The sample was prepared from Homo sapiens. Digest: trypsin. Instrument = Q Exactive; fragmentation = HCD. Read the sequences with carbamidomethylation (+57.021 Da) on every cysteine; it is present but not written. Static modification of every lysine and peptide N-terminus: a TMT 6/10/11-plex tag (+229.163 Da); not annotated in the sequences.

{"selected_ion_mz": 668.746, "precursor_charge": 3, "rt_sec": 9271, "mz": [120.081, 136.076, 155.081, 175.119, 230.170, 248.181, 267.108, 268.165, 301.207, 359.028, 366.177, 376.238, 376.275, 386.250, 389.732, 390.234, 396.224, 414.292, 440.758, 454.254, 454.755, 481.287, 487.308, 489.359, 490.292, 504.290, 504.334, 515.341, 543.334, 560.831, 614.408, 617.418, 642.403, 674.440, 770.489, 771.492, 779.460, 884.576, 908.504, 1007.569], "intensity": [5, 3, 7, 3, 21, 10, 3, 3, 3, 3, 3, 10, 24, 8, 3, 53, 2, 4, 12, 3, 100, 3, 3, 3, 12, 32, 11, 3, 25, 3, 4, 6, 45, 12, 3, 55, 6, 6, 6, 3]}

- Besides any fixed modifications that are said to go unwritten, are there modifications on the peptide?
  No, nothing to report.

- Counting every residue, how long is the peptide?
  Length: 14 residues.

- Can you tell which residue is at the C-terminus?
  Lysine (K).

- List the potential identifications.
  AIEVHEVLLPGLQK
Estimated probability: 99%

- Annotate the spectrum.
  {"y1": 376.275, "y2": 504.334, "y3": 617.418, "y4": 674.440, "y5": 771.492, "y5^2": 386.250, "y6": 884.576, "b1": 301.207, "b2": 414.292, "b3": 543.334, "b4": 642.403, "b5": 779.460, "b5^2": 390.234, "b6": 908.504, "b6^2": 454.755, "b7": 1007.569, "b7^2": 504.290, "b8^2": 560.831, "y2-NH3": 487.308, "a3": 515.341, "a4": 614.408, "int. PG": 155.081, "int. HE": 267.108, "int. LPG": 268.165, "int. EVH": 366.177, "int. PGLQ": 396.224, "cleaved tag": 230.170}

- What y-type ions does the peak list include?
  y1, y2, y3, y4, y5 and y6.

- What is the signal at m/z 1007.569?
  What appears at m/z 1007.569 is b7, namely the first 7 residues (AIEVHEV), charge 1+.